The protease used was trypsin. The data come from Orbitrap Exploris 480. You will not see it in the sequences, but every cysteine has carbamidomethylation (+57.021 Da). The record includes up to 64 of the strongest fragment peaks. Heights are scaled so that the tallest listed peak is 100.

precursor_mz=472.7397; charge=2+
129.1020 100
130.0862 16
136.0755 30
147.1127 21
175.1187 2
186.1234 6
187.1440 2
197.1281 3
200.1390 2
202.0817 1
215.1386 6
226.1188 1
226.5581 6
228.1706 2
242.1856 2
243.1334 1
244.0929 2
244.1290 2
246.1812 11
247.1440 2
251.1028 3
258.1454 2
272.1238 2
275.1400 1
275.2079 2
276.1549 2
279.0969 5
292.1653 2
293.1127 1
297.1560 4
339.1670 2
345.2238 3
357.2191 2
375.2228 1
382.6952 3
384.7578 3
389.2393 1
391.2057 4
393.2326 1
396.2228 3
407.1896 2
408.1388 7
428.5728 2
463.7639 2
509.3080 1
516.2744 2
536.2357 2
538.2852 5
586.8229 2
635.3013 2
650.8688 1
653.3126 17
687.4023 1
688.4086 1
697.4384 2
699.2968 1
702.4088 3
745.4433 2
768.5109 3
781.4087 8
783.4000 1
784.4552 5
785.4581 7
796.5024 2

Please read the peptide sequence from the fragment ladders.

The precursor appears at m/z 472.7397 with charge 2+; its neutral mass is 943.465 Da.

Stepping through the y ions from the C-terminus, beginning from water plus a proton (19.018):
y1 147.1127: +128.0949 = K
y2 246.1812: +99.0685 = V
y3 375.2228: +129.0416 = E
y4 538.2852: +163.0624 = Y
y5 653.3126: +115.0274 = D
y6 781.4087: +128.0961 = K
Remaining mass between the last y ion and MH+: 163.06 = Y

The b ions, taken from the N-terminus, build up from a proton (1.007):
b2 292.1653: +291.1580 = possibly K + Y
b3 407.1896: +115.0243 = D
b5 699.2968: +292.1072 = possibly E + Y
From the last b ion to the whole peptide (MH+, less water): 227.16 = possibly K + V

Spectrum assigned to YKDYEVK (calc. 943.465 Da).

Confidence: 0.99
Fragment annotation:
129.1020,y1-H2O
130.0862,y1-NH3
136.0755,imm Y
147.1127,y1
228.1706,y2-H2O
246.1812,y2
275.1400,b2-NH3
292.1653,b2
375.2228,y3
382.6952,y6-NH3²⁺
391.2057,y6²⁺
407.1896,b3
408.1388,int DYE
536.2357,int KDYE
538.2852,y4
635.3013,y5-H2O
653.3126,y5
699.2968,b5
781.4087,y6